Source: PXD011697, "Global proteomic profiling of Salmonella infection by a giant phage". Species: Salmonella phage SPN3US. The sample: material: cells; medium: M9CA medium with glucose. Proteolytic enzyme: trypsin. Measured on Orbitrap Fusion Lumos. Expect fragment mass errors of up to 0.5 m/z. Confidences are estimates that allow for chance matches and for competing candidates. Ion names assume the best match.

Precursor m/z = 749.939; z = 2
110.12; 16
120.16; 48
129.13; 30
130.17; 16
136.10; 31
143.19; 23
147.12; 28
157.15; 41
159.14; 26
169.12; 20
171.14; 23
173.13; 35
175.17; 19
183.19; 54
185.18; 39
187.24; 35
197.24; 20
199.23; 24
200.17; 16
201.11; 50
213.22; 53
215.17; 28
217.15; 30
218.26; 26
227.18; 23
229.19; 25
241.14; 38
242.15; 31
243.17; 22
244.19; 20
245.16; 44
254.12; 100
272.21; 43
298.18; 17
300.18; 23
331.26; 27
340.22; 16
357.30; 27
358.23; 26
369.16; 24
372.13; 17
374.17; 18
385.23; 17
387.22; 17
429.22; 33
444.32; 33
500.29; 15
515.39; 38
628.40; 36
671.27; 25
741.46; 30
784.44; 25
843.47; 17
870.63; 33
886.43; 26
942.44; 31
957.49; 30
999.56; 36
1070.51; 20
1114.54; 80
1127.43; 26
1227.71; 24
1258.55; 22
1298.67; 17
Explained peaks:
129.13  y1-H2O
147.12  y1
173.13  a2
183.19  b2-H2O
201.11  b2
254.12  b3-H2O
272.21  b3
331.26  y3
357.30  a4
385.23  b4
444.32  y4
500.29  b5
515.39  y5
628.40  y6
843.47  a8
870.63  y8
999.56  y9
1114.54  y10
1227.71  y11
1298.67  y12
Proposed sequence: ISALDEELLALLAK
Reliability: near certain, 99%
Calculated mass: 1497.8654 Da
Share of listed intensity explained: 39%
Measured neutral mass: 1497.863 Da